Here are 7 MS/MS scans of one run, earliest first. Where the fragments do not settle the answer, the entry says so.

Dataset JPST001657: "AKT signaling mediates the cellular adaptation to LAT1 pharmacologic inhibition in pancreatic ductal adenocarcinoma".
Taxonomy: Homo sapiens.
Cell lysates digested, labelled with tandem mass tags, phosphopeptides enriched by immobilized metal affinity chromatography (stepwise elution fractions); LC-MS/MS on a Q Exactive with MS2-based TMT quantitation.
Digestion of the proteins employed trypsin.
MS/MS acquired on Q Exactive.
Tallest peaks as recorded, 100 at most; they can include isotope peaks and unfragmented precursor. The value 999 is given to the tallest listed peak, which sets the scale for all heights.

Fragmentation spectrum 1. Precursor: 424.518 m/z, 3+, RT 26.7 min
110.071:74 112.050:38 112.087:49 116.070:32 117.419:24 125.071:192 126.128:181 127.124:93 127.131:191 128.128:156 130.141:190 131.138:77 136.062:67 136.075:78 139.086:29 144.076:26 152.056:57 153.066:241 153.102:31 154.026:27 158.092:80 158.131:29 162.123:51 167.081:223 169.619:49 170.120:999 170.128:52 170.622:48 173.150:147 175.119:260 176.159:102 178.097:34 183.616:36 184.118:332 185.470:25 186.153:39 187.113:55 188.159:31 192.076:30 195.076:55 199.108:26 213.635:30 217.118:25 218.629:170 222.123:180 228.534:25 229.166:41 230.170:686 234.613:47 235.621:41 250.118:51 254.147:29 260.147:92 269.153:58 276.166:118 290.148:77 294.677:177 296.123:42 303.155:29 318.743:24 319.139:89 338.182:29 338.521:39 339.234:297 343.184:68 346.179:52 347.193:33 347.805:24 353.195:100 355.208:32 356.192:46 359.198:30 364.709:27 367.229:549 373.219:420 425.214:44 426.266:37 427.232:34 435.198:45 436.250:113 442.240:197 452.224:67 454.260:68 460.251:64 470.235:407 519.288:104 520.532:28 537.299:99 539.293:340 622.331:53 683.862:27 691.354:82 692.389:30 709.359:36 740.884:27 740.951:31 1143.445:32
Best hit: (+229.16)-HST(+79.97)PS(+79.97)PTR
Probability correct: 80%
Lower-ranked matches: (+229.16)-HS(+79.97)TPS(+79.97)PTR 20%
Marked peaks under the best match:
immonium H 110.071
immonium R-NH3 112.087
tag reporter 126.128
tag reporter 127.124
tag reporter 127.131
tag reporter 128.128
tag reporter 130.141
tag reporter 131.138
y1-NH3 158.092
y1 175.119
b1++ 184.118
y3++ 187.113
b2-H2O++ 218.629
intact tag 230.170
b3-H3PO4++ 269.153
y2 276.166
y5++ 319.139
a1 339.234
y3-H2O 355.208
y3-NH3 356.192
b1 367.229
y3 373.219
a2 426.266
b2-H2O 436.250
y4-H3PO4 442.240
b2 454.260
b3-H3PO4 537.299
y5-H3PO4 539.293

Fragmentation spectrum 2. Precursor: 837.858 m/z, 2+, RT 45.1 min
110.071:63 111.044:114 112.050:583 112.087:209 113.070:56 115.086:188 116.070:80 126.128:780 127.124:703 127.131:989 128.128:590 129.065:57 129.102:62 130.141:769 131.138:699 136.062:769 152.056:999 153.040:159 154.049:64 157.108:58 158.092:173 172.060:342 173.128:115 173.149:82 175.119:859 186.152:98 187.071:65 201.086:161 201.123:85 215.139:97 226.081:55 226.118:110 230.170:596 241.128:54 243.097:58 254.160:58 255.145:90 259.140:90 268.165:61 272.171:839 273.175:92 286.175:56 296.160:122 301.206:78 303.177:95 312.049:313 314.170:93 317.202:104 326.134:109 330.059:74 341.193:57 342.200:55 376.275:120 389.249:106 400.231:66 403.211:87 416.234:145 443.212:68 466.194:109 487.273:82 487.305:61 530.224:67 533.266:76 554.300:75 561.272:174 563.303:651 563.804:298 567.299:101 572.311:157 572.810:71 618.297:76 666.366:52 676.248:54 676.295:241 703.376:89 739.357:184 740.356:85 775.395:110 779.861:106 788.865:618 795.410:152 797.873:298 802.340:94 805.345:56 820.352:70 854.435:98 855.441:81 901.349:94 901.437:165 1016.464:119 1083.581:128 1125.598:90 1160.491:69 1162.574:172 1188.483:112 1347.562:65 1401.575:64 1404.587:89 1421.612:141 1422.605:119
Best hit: (+229.16)-SEDDES(+79.97)GAGELTR
Probability correct: 99%
Marked peaks:
immonium R-NH3 112.087
tag reporter 126.128
tag reporter 127.124
tag reporter 127.131
tag reporter 128.128
tag reporter 130.141
tag reporter 131.138
y1-H2O 157.108
y1-NH3 158.092
y1 175.119
intact tag 230.170
y2-NH3 259.140
b1 317.202
y3 389.249
a3 533.266
b3 561.272
b4 676.295
y7 703.376
prec-H3PO4++ 788.865
b5 805.345
y9-H3PO4 901.437
y10-H3PO4 1016.464
b10-H3PO4 1188.483

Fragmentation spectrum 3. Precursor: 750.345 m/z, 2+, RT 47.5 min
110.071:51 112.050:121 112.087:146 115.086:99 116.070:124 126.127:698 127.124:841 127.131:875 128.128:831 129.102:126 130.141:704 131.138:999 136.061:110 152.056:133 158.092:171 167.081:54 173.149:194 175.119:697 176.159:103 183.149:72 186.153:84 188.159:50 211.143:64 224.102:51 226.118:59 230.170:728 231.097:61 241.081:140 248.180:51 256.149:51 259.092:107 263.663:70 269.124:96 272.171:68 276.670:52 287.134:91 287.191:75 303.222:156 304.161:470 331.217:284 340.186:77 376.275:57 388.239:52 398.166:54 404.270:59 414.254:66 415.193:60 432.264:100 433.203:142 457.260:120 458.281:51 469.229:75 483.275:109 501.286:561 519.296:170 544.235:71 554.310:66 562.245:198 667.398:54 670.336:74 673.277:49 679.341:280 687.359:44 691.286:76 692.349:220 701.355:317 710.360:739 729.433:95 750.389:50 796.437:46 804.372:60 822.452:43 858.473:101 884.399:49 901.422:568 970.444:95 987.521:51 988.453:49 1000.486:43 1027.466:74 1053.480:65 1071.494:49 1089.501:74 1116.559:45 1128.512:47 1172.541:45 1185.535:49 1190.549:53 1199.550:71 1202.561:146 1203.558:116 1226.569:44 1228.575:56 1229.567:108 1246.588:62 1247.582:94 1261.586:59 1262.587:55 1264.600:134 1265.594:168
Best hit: (+229.16)-TTS(+79.97)PLEEEER
Probability correct: 98%
Marked peaks:
immonium R-NH3 112.087
tag reporter 126.127
tag reporter 127.124
tag reporter 127.131
tag reporter 128.128
tag reporter 130.141
tag reporter 131.138
y1-NH3 158.092
y1 175.119
intact tag 230.170
y2-NH3 287.134
a1 303.222
y2 304.161
b1 331.217
internal PLE 340.186
a2 404.270
b2-H2O 414.254
y3-H2O 415.193
b2 432.264
y3 433.203
internal PLEE 469.229
b3-H3PO4 501.286
y4-H2O 544.235
y4 562.245
y5-H2O 673.277
y5 691.286
prec-H3PO4++ 701.355
y6 804.372
y7-NH3 884.399
y7 901.422
y8-H3PO4 970.444
y9-H3PO4 1071.494

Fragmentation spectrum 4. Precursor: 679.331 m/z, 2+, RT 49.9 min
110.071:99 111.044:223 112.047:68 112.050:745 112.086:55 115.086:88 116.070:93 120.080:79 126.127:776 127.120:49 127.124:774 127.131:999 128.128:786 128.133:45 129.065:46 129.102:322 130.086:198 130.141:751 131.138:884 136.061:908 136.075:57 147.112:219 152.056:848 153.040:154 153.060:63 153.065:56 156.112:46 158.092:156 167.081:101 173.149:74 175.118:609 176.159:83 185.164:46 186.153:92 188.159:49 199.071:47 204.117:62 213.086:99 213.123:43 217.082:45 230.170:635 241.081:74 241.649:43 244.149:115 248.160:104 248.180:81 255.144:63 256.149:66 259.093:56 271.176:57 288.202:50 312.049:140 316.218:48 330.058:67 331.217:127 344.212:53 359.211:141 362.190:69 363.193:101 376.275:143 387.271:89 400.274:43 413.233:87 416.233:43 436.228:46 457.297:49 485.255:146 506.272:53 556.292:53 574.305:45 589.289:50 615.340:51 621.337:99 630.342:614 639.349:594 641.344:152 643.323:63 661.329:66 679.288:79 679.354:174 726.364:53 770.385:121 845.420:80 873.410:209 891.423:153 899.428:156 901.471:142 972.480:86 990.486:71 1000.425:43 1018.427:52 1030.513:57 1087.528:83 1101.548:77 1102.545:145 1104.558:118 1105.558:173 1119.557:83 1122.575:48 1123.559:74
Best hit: (+229.16)-EGSAST(+79.97)EVLR
Probability correct: 55%
Lower-ranked matches: (+229.16)-EGSAS(+79.97)TEVLR 40%
Marked peaks under the best match:
immonium R-NH3 112.086
tag reporter 126.127
tag reporter 127.120
tag reporter 127.124
tag reporter 127.131
tag reporter 128.128
tag reporter 128.133
tag reporter 130.141
tag reporter 131.138
y1-NH3 158.092
y1 175.118
intact tag 230.170
y2-NH3 271.176
y2 288.202
a1 331.217
b1 359.211
y3 387.271
b2 416.233
b3-H2O 485.255
b4-H2O 556.292
b4 574.305
prec-H3PO4++ 630.342
b5-H2O 643.323
b5 661.329
b7-H3PO4 873.410
y9-H3PO4 901.471
b8-H3PO4 972.480

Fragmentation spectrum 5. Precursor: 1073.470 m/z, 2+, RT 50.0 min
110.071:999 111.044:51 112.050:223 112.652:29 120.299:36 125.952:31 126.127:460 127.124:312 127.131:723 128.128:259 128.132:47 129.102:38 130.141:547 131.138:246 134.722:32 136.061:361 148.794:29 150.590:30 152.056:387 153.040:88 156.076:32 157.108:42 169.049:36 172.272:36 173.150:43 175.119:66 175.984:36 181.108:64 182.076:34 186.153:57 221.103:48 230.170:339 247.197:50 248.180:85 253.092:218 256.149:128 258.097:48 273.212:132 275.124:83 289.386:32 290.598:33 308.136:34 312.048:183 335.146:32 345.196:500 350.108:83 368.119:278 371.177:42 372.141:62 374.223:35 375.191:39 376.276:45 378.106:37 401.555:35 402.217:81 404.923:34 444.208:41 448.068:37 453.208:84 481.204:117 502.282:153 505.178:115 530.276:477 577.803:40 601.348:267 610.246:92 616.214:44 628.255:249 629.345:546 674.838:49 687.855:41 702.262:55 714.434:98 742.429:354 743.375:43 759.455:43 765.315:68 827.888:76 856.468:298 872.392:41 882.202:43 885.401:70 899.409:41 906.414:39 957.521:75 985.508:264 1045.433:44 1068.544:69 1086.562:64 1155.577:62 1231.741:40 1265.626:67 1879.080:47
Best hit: (+229.16)-DGQVINETS(+79.97)QHHDDLE
Probability correct: 90%
Lower-ranked matches: (+229.16)-DGQVINET(+79.97)SQHHDDLE 5%
Marked peaks under the best match:
immonium H 110.071
tag reporter 126.127
tag reporter 127.124
tag reporter 127.131
tag reporter 128.128
tag reporter 128.132
tag reporter 130.141
tag reporter 131.138
intact tag 230.170
internal HD 253.092
internal HH 275.124
b1 345.196
internal HDD 368.119
a2 374.223
b2 402.217
internal HDDL 481.204
a3 502.282
internal HHDD 505.178
b3 530.276
a4 601.348
y5-H2O 610.246
y5 628.255
b4 629.345
a5 714.434
b5 742.429
y6 765.315
b6 856.468
a7 957.521
b7 985.508
b8-H2O 1068.544
b8 1086.562
b9-H3PO4 1155.577

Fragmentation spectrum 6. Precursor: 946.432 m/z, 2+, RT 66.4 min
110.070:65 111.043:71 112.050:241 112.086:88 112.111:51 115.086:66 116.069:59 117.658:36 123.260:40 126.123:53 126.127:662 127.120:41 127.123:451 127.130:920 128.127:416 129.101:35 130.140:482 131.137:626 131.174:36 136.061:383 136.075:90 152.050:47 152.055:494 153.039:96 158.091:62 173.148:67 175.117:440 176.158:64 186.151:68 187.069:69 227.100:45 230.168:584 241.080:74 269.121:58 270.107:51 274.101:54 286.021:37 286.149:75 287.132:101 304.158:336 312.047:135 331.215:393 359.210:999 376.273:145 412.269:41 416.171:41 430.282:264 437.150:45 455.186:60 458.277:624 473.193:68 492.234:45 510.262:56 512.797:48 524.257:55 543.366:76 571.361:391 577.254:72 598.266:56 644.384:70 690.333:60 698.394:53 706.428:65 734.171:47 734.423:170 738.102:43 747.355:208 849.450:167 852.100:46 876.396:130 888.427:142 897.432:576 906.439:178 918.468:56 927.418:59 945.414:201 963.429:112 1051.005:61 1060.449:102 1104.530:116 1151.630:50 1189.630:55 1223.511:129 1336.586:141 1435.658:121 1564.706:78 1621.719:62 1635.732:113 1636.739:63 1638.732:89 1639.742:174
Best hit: (+229.16)-EVLYDS(+79.97)EGLSGEER
Probability correct: 99%
Marked peaks:
immonium R-NH3 112.086
tag reporter 126.123
tag reporter 126.127
tag reporter 127.120
tag reporter 127.123
tag reporter 127.130
tag reporter 128.127
tag reporter 130.140
tag reporter 131.137
immonium Y 136.075
y1-NH3 158.091
y1 175.117
internal EG 187.069
intact tag 230.168
internal SGE 274.101
y2-H2O 286.149
y2-NH3 287.132
y2 304.158
a1 331.215
b1 359.210
y3-NH3 416.171
a2 430.282
b2 458.277
y4-NH3 473.193
a3 543.366
b3 571.361
y5 577.254
y6 690.333
a4 706.428
b4 734.423
y7 747.355
b5 849.450
y8 876.396
prec-H3PO4++ 897.432
b6-H3PO4 918.468
y10-H3PO4 1060.449
b8-H3PO4 1104.530
y11-H3PO4 1223.511
y12-H3PO4 1336.586
y13-H3PO4 1435.658

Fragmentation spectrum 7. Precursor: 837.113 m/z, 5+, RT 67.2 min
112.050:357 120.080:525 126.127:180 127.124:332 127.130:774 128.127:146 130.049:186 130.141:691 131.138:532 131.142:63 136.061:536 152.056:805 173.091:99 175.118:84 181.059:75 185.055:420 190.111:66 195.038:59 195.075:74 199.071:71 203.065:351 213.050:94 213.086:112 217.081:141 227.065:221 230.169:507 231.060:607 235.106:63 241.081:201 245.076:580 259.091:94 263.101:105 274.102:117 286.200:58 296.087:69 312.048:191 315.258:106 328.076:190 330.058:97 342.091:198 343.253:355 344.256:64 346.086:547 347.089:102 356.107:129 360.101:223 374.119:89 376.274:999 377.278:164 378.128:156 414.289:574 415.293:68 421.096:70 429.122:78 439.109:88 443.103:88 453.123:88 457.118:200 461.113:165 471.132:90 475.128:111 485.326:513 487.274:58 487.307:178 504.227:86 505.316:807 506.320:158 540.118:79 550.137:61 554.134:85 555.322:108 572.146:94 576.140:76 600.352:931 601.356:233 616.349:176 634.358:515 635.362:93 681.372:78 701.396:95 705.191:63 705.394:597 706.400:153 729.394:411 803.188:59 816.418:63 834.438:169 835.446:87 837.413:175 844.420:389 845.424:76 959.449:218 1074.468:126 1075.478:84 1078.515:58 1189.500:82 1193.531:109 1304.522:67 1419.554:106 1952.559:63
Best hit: (+229.16)-LAADEDDDDDDEEDDDEDDDDDDFDDEEAEEK(+229.16)
Probability correct: 99%
Marked peaks:
immonium F 120.080
tag reporter 126.127
tag reporter 127.124
tag reporter 127.130
tag reporter 128.127
tag reporter 130.141
tag reporter 131.138
tag reporter 131.142
internal DD-CO 203.065
internal DE-CO 217.081
internal DE-H2O 227.065
intact tag 230.169
internal DD 231.060
internal DF-CO 235.106
internal EE-H2O 241.081
internal DE 245.076
internal EE 259.091
internal DF 263.101
a1 315.258
internal DED-H2O 342.091
b1 343.253
b1 M+1 344.256
internal DDD 346.086
internal DDD M+1 347.089
internal DEE-H2O 356.107
internal DED 360.101
internal DEE 374.119
y1 376.274
y1 M+1 377.278
internal DDF 378.128
b2 414.289
b2 M+1 415.293
internal DDDD 461.113
internal DEDD 475.128
b3 485.326
y2-H2O 487.307
y2 505.316
y2 M+1 506.320
b4 600.352
b4 M+1 601.356
y3-H2O 616.349
y3 634.358
y3 M+1 635.362
a5 701.396
y4 705.394
y4 M+1 706.400
b5 729.394
y5-H2O 816.418
y5 834.438
y5 M+1 835.446
b6 844.420
b6 M+1 845.424
b7 959.449
b8 1074.468
b8 M+1 1075.478
b9 1189.500
y8 1193.531
b10 1304.522
b11 1419.554